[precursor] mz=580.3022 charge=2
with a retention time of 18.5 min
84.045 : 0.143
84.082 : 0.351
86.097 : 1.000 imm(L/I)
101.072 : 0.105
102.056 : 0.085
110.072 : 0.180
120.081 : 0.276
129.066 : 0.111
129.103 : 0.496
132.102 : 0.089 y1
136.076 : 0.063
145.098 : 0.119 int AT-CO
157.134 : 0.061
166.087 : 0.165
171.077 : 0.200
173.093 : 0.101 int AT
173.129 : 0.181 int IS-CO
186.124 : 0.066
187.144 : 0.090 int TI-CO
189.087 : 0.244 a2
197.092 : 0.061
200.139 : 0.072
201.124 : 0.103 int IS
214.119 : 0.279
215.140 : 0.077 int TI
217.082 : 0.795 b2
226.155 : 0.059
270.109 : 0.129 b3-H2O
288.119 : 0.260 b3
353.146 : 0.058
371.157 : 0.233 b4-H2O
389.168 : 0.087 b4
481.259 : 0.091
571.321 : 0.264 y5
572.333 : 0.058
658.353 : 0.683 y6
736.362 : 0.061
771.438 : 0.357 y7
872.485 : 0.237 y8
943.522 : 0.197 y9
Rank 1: TDATISPRDAL (0.99)
PTMs: none
Calculated monoisotopic mass: 1158.5881 Da
Bond coverage: 6 of 10
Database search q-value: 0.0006
Source protein: DNA-directed RNA polymerase subunit alpha (rpoA, A0A0K2G9L2)
Location: 205-215
Organism: Nitrospira moscoviensis
Observed mass: 1158.590 Da
Residues the ladder does not order: T1-D2, P7-A10

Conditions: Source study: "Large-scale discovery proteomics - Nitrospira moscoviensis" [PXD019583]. The biological source of the sample is Nitrospira moscoviensis. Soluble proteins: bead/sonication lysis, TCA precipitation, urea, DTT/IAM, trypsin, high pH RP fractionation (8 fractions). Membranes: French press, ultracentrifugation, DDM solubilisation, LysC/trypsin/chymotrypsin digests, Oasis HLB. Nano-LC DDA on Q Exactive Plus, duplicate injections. Experimental condition: strain: M-1; genome: NZ_CP011801.1; material: cells; medium: NOB mineral salts medium with nitrite; setting: membrane bioreactor, steady state; extract: membrane protein fraction (DDM solubilised). The sample was digested using chymotrypsin.